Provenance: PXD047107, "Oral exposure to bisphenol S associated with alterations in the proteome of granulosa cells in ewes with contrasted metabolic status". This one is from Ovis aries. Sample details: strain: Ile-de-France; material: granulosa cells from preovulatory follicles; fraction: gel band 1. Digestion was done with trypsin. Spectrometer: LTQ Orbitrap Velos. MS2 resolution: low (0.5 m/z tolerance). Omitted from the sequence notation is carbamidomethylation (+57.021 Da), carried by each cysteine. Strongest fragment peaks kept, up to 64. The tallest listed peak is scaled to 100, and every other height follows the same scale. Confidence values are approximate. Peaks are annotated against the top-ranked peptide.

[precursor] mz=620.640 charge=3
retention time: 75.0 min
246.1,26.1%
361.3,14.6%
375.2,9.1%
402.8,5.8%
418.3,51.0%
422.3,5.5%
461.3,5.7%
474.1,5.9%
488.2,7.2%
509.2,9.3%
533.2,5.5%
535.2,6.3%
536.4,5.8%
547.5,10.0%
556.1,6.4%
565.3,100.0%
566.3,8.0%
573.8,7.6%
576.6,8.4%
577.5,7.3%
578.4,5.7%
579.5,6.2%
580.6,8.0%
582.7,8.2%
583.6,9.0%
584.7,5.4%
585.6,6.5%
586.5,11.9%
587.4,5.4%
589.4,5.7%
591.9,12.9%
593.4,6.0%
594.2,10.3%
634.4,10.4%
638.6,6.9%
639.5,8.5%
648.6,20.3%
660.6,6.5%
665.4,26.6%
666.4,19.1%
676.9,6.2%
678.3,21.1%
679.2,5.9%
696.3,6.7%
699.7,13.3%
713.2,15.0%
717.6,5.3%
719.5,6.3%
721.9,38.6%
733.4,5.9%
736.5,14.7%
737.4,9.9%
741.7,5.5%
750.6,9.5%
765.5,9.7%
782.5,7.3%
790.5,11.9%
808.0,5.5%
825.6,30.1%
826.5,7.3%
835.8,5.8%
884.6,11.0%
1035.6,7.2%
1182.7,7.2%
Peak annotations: 246.1: y_2 +AR, 361.3: y_3 +D, 418.3: y_4 +G, 565.3: y_5 +F, 678.3: y_6 +L, 825.6: y_7 +F, 790.5: b_7, 1035.6: b_10 +SSA, 1182.7: b_11 +F, 591.9: b_11(2+), 648.6: b_12(2+) +L, 721.9: b_13(2+) +F, 750.6: b_14(2+) +G, 808.0: b_15(2+) +D, 509.2: b_10-H2O(2+), 639.5: b_12-H2O(2+), 713.2: b_13-H2O(2+), 566.3: y_5 iso1, 679.2: y_6 iso1, 826.5: y_7 iso1
Rank 1: FHATGYISSAFLFGDAR, confident, 99%
PTMs: none
Chemical formula: C87H122N22O24
Theoretical neutral mass: 1858.9002 Da
Bonds covered: 7 of 16
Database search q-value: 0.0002
Neutral mass: 1858.898 Da
Order not fixed by the main ion series: F1-I7, S8-A10, A16-R17